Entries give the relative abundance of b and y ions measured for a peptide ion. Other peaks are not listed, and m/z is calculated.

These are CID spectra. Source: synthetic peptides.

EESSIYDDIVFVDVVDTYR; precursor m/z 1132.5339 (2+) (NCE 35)
338.182 1 y_2
346.124 1 b_3
433.157 1 b_4
439.230 7 y_3
546.241 4 b_5
554.257 17 y_4
557.282 1 y_9^2
653.325 13 y_5
663.359 2 y_11^2
709.304 3 b_6
752.394 14 y_6
778.386 2 y_13^2
824.331 5 b_7
859.917 2 y_14^2
867.421 79 y_7
916.459 2 y_15^2
939.358 7 b_8
959.975 2 y_16^2
966.489 34 y_8
1003.491 4 y_17^2
1052.442 15 b_9
1068.013 7 y_18^2
1113.557 100 y_9
1151.510 8 b_10
1212.626 51 y_10
1298.579 5 b_11
1325.710 10 y_11
1397.647 12 b_12
1440.737 10 y_12
1512.674 6 b_13
1555.764 14 y_13
1611.742 5 b_14
1710.811 5 b_15
1718.827 17 y_14
1825.838 1 b_16
1831.911 1 y_15
1918.943 1 y_16
1926.885 1 b_17

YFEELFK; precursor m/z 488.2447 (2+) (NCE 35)
147.113 1 y_1
294.181 6 y_2
311.139 27 b_2
406.713 1 y_6^2
407.265 4 y_3
440.182 3 b_3
536.308 9 y_4
569.224 2 b_4
665.350 100 y_5
682.308 2 b_5
812.419 18 y_6
829.377 3 b_6

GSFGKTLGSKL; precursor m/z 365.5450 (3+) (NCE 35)
132.102 1 y_1
145.061 13 b_2
174.118 1 y_3^2
202.629 2 y_4^2
259.171 2 y_5^2
260.197 1 y_2
289.650 1 b_6^2
292.129 1 b_3
309.695 1 y_6^2
346.192 23 b_7^2
347.229 3 y_3
349.151 1 b_4
373.742 2 y_7^2
402.253 30 y_8^2
404.250 27 y_4
475.787 100 y_9^2
482.267 2 b_10^2
517.334 1 y_5
519.303 1 y_10^2
578.293 2 b_6
618.382 1 y_6
691.377 1 b_7
748.399 1 b_8
803.499 1 y_8
835.431 1 b_9

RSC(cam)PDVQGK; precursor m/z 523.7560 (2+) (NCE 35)
204.134 8 y_2
216.134 2 y_4^2
244.140 1 b_2
322.174 2 y_6^2
332.193 12 y_3
358.163 2 b_6^2
404.171 11 b_3
431.261 51 y_4
445.705 89 y_8^2
450.703 9 b_8^2
546.288 3 y_5
616.251 100 b_5
643.341 25 y_6
715.319 29 b_6
803.372 3 y_7
843.378 46 b_7
890.404 5 y_8
900.399 14 b_8

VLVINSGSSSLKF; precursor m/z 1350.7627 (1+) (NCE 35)
407.265 5 y_3
425.312 6 b_4
494.297 17 y_4
539.355 6 b_5
581.329 14 y_5
626.387 5 b_6
668.361 18 y_6
683.409 10 b_7
725.383 27 y_7
770.441 7 b_8
812.415 50 y_8
857.473 9 b_9
926.458 100 y_9
944.505 19 b_10
1039.542 96 y_10
1057.589 29 b_11
1138.610 44 y_11
1185.684 23 b_12
1251.694 8 y_12

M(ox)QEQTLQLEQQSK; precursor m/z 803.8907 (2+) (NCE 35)
234.145 4 y_2
276.101 17 b_2
362.203 13 y_3
405.144 25 b_3
487.269 1 y_8^2
490.262 42 y_4
533.202 24 b_4
619.305 83 y_5
634.250 18 b_5
666.344 6 y_11^2
730.373 21 y_12^2
732.389 100 y_6
747.334 34 b_6
860.447 100 y_7
875.393 27 b_7
973.531 60 y_8
988.477 34 b_8
1074.579 61 y_9
1117.519 30 b_9
1202.638 44 y_10
1245.578 13 b_10
1331.680 38 y_11
1373.637 16 b_11
1459.739 1 y_12
1460.669 8 b_12

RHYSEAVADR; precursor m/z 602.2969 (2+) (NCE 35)
175.119 15 y_1
290.146 1 y_2
294.167 2 b_2
337.156 1 b_5^2
361.183 2 y_3
372.675 7 b_6^2
374.185 1 y_7^2
422.209 2 b_7^2
457.231 4 b_3
457.728 4 b_8^2
460.251 1 y_4
515.241 6 b_9^2
524.246 17 y_9^2
531.289 19 y_5
544.263 3 b_4
660.331 2 y_6
673.305 17 b_5
744.342 5 b_6
747.363 6 y_7
843.411 11 b_7
910.427 18 y_8
914.448 10 b_8
1029.475 100 b_9
1047.485 40 y_9

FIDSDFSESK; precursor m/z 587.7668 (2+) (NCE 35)
234.145 5 y_2
261.160 17 b_2
299.148 1 y_5^2
363.187 1 y_3
376.187 6 b_3
400.177 1 y_7^2
450.219 4 y_4
457.691 1 y_8^2
463.219 2 b_4
514.233 1 y_9^2
578.246 10 b_5
597.288 5 y_5
712.315 4 y_6
725.314 1 b_6
799.347 11 y_7
812.346 1 b_7
914.374 100 y_8
941.389 2 b_8
1027.458 2 y_9
1028.421 2 b_9

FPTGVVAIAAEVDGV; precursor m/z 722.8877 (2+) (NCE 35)
245.128 1 b_2
290.135 4 y_3
346.176 1 b_3
389.203 11 y_4
403.198 1 b_4
502.266 7 b_5
518.246 17 y_5
589.283 22 y_6
601.334 14 b_6
660.320 69 y_7
672.372 25 b_7
773.404 11 y_8
785.456 100 b_8
844.441 10 y_9
856.493 28 b_9
927.530 36 b_10
943.509 12 y_10
1042.578 1 y_11
1056.572 31 b_11
1099.599 1 y_12
1155.641 25 b_12
1200.647 2 y_13
1270.668 11 b_13
1297.700 1 y_14
1327.689 7 b_14

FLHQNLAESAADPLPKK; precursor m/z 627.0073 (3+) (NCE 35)
243.176 6 y_4^2
261.160 4 b_2
275.208 4 y_2
291.702 35 y_5^2
320.664 4 b_5^2
349.216 7 y_6^2
372.261 25 y_3
377.206 4 b_6^2
398.219 13 b_3
420.253 8 y_8^2
463.769 22 y_9^2
477.246 17 b_8^2
485.345 9 y_4
520.762 17 b_9^2
526.277 26 b_4
528.290 27 y_10^2
556.280 23 b_10^2
582.397 100 y_5
649.312 26 b_12^2
677.372 23 y_13^2
697.424 43 y_6
697.839 43 b_13^2
741.402 38 y_14^2
753.404 17 b_6
754.381 28 b_14^2
768.461 49 y_7
802.907 17 b_15^2
809.931 84 y_15^2
824.441 25 b_7
839.499 40 y_8
866.473 13 y_16^2
866.954 13 b_16^2
926.531 17 y_9
953.484 19 b_8
1040.516 6 b_9
1055.573 10 y_10
1111.553 1 b_10
1126.610 7 y_11
1182.590 2 b_11
1239.694 1 y_12
1297.617 13 b_12
1353.737 1 y_13
1507.754 3 b_14

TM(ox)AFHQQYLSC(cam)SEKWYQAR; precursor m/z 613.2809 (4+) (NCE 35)
175.119 1 y_1
246.156 1 y_2
249.090 7 b_2
269.143 1 y_4^2
320.127 2 b_3
327.503 1 y_7^3
356.514 3 y_8^3
362.182 3 y_5^2
366.660 3 b_6^2
374.215 3 y_3
426.230 3 y_6^2
430.690 6 b_7^2
438.868 2 y_10^3
467.196 1 b_4
476.563 1 y_11^3
490.751 2 y_7^2
512.221 7 b_8^2
534.267 3 y_8^2
537.278 6 y_4
568.763 4 b_9^2
573.603 2 y_13^3
576.589 3 b_14^3
604.255 12 b_5
638.615 2 b_15^3
657.798 31 y_10^2
692.295 1 b_11^2
710.999 22 y_16^3
714.340 23 y_11^2
723.357 14 y_5
732.313 2 b_6
734.678 100 y_17^3
735.656 80 b_17^3
735.811 80 b_12^2
759.335 1 b_18^3
783.690 29 y_18^3
795.872 25 y_12^2
800.332 3 b_13^2
851.452 7 y_6
859.901 5 y_13^2
860.372 10 b_7
864.379 2 b_14^2
923.931 4 y_14^2
957.419 1 b_15^2
980.495 1 y_7
992.460 1 y_15^2
1023.435 2 b_8
1038.951 1 b_16^2
1065.994 1 y_16^2
1067.527 1 y_8
1101.513 1 y_17^2
1136.519 1 b_9
1138.499 1 b_18^2
1175.031 1 y_18^2
1223.551 1 b_10
1227.557 1 y_9
1314.590 1 y_10
1470.614 1 b_12
1599.657 1 b_13

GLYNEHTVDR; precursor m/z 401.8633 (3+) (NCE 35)
145.577 1 y_2^2
171.113 87 b_2
175.119 5 y_1
195.111 1 y_3^2
245.635 1 y_4^2
290.146 5 y_2
314.164 6 y_5^2
334.176 11 b_3
357.664 2 b_6^2
378.685 10 y_6^2
389.214 9 y_3
408.188 1 b_7^2
435.707 100 y_7^2
448.219 4 b_4
457.722 1 b_8^2
490.262 4 y_4
573.781 1 y_9^2
577.262 1 b_5
627.321 3 y_5
714.321 1 b_6
756.363 1 y_6